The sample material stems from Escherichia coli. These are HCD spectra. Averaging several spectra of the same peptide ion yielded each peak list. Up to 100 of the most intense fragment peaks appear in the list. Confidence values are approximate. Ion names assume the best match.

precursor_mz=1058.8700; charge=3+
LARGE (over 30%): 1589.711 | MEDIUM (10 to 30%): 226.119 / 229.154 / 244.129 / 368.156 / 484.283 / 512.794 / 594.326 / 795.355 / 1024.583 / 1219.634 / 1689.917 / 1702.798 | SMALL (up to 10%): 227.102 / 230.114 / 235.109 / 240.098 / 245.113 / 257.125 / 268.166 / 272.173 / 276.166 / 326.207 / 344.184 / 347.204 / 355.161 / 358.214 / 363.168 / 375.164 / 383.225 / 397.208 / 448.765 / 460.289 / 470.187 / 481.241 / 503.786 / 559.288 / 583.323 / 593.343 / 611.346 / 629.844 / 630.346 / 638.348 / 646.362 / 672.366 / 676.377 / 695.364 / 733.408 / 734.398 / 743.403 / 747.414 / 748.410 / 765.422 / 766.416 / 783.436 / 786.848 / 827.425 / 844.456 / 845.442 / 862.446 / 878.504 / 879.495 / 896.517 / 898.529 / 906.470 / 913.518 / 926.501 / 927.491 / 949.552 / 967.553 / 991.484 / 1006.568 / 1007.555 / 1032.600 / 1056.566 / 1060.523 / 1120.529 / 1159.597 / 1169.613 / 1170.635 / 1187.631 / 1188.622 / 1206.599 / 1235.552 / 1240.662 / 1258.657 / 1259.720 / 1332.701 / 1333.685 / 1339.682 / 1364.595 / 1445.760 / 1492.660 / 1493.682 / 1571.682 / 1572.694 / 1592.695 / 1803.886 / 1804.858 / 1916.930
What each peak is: 226.119 (internal PQ), 235.109 (internal YA), 240.098 (b2-NH3), 257.125 (b2), 276.166 (y2), 347.204 (y3), 355.161 (internal PQE), 363.168 (internal AGYA), 368.156 (b3-NH3), 460.289 (y4), 470.187 (internal PQED), 481.241 (b4-NH3), 593.343 (b5-H2O), 594.326 (b5-NH3), 611.346 (b5), 646.362 (y5), 695.364 (b6-NH3), 733.408 (y6), 765.422 (b7-H2O), 766.416 (b7-NH3), 783.436 (b7), 786.848 (y13-NH3^2), 795.355 (y13^2), 862.446 (y7), 878.504 (b8-H2O), 879.495 (b8-NH3), 896.517 (b8), 949.552 (b9-H2O), 967.553 (b9), 991.484 (y8), 1006.568 (b10-H2O), 1007.555 (b10-NH3), 1024.583 (b10), 1120.529 (y9), 1169.613 (b11-H2O), 1170.635 (b11-NH3), 1187.631 (b11), 1188.622 (b11 iso1), 1235.552 (y10), 1240.662 (b12-H2O), 1364.595 (y11), 1492.660 (y12), 1493.682 (y12 iso1), 1571.682 (y13-H2O), 1572.694 (y13-NH3), 1589.711 (y13), 1702.798 (y14), 1916.930 (y16)
Candidate sequences:
#1 QQQLLTALAGYALTLPQEDEEESWLATR - 99%
PTMs: none | Theoretical neutral mass: 3173.5881 Da | Share of listed intensity explained: 55% | Bond coverage: 21 of 27 | Order not fixed by the main ion series: Q3-L5, T6-A7, L13-T14, T27-R28